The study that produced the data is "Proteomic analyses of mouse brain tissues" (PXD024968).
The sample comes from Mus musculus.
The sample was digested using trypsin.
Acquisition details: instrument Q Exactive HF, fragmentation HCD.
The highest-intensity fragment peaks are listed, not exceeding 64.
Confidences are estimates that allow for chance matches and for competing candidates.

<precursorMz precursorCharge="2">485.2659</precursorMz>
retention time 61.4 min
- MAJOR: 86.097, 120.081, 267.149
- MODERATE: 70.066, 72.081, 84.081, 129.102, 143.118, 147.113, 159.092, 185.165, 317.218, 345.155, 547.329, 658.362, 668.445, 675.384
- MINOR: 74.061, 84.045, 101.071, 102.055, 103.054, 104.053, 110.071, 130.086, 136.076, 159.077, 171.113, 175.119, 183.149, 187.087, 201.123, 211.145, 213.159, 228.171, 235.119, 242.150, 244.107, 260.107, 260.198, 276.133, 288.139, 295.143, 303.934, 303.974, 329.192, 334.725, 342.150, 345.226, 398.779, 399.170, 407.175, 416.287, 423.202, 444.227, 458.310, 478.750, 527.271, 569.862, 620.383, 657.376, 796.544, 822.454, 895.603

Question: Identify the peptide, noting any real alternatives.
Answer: FFQMVGLK
Certainty: 99%

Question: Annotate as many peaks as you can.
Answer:
imm. F	120.081
imm. L/I	86.097
a(2)	267.149
y(1)-H2O	129.102
imm. V	72.081
y(6)	675.384
internal GL-CO	143.118
y(3)	317.218
y(6)-NH3	658.362
y(1)	147.113
imm. K-NH3	84.081
y(5)	547.329
imm. Q	101.071
y(4)	416.287
y(1)-NH3	130.086
y(7)	822.454
imm. Q-NH3	84.045
b(2)	295.143
internal FQ	276.133
y(2)	260.198
internal GL	171.113
b(3)	423.202
internal MVG	288.139
internal QM	260.107
imm. M	104.053
internal FQM	407.175
Looks chimeric with: LVTGWVKPIIIGR (3+, m/z 484.64): y(1) 175.119, b(2) 213.159, y(3) 345.226, y(4) 458.310, y(6) 668.445, y(7) 796.544, y(8) 895.603